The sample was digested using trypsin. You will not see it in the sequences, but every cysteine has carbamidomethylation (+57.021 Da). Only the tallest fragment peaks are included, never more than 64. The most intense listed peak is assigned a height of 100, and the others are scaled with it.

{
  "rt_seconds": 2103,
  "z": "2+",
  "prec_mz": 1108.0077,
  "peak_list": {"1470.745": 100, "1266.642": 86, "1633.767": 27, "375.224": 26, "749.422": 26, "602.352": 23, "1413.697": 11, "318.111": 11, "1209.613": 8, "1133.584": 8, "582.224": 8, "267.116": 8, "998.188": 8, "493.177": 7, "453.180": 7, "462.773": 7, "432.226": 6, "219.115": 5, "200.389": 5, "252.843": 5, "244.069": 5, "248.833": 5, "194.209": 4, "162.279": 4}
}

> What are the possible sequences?
ADMYTYGFGTDMLFNIIDK (secure)

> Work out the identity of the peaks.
{"318.111": "b3", "375.224": "y3", "582.224": "b5", "602.352": "y5", "749.422": "y6", "1209.613": "y10", "1266.642": "y11", "1413.697": "y12", "1470.745": "y13", "1633.767": "y14"}

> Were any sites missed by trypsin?
None present.